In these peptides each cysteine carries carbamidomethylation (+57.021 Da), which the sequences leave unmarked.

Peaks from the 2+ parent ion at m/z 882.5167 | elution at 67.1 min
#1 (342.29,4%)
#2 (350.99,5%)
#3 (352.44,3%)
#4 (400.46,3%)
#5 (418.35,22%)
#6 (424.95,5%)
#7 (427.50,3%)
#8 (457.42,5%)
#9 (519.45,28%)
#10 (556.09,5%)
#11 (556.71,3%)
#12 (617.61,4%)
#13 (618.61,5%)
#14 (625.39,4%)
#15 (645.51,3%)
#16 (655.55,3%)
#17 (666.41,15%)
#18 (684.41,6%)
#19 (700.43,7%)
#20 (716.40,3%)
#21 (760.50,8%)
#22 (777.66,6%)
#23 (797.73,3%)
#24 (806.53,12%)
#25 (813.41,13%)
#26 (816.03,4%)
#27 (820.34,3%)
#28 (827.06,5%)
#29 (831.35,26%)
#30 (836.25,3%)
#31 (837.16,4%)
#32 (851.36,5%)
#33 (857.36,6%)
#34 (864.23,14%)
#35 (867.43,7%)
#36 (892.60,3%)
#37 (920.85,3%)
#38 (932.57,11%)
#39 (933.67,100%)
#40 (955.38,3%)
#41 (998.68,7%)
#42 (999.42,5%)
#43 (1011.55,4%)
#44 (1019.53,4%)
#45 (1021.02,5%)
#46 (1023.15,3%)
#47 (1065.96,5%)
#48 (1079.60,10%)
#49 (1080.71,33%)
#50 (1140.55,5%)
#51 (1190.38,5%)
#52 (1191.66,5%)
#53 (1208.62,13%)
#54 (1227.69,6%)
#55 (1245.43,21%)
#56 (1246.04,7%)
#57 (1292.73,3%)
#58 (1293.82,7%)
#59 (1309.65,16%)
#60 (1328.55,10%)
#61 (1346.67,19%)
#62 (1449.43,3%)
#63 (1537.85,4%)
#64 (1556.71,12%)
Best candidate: LIDLTQFPAFVTPLGK[Label:2H(4)]
Estimated probability: 0.99
Could also be: none
Formula: C85H130[2H]4N18O22; Theoretical neutral mass: 1763.0171 Da; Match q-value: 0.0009; Protein match: Pyruvate decarboxylase isozyme 3 (PDC6, P26263); Position in protein: 234-249; Neutral mass: 1763.019 Da; Order not fixed by the main ion series: P8-A9, F10-V11, P13-L14, G15-K16
What each peak is: {"y4": 418.35, "y5": 519.45, "y9": 933.67, "y10": 1080.71, "y11": 1208.62, "y12": 1309.65, "y12^2": 655.55, "y14": 1537.85, "b3": 342.29, "b5": 556.09, "b6": 684.41, "b7": 831.35, "b9": 999.42, "b11": 1245.43, "b12": 1346.67, "b14": 1556.71, "y11-NH3": 1191.66, "y12-NH3": 1292.73, "y14-H2O^2": 760.50, "b6-H2O": 666.41, "b7-H2O": 813.41, "b11-H2O": 1227.69, "b12-H2O": 1328.55}

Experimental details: Origin (species): Saccharomyces cerevisiae. Conditions of this sample: material: whole cells; medium: SD medium pH 4.0 with arginine and lysine; time: 1 h; extract: SDS-PAGE gel slice, trypsin digest; silac mix: light untreated control and heavy 1 mM NaNO2. Proteins were digested with trypsin. MS/MS on LTQ Orbitrap, fragmentation by CID. MS2 resolution: low (0.5 m/z tolerance).